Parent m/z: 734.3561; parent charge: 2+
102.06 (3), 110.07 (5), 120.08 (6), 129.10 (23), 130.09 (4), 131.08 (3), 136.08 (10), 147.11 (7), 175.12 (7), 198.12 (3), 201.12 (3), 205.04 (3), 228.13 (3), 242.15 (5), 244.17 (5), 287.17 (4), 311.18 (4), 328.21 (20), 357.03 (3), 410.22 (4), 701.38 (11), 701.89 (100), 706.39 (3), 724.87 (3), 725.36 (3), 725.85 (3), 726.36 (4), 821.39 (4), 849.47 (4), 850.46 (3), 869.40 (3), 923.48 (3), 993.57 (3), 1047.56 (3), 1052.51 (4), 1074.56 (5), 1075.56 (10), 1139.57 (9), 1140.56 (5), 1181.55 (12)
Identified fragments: y1 +K = 147.11; y8 = 1052.51; y9 +E = 1181.55; b2 +[Carbamidomethyl]-TK = 287.17; y1-H2O = 129.10; y1-NH3 = 130.09; b7-H2O = 869.40; a1 = 131.08; precursor-H2O++ = 725.36; precursor-NH3++ = 725.85; imm(E) = 102.06; imm(F) = 120.08
What it could be:
1. [Carbamidomethyl]-TKEEVNEWFTK 20%
2. TK[Carbamidomethyl]EEVNEWFTK 15%
The fragments leave the site open.

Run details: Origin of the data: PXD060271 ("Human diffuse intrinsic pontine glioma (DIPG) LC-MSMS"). The sample was prepared from Homo sapiens. Whole cell lysates pulled down with anti-Flag affinity gel; eluates run on SDS-PAGE, Coomassie-stained, all bands excised and in-gel digested; LC-MS/MS on Q Exactive HF; proteins searched against human UniProt at 1% FDR. Recorded for this sample: material: cells; extract: anti-Flag immunoprecipitation. Digestion of the proteins employed trypsin. Acquisition: HCD on Q Exactive HF.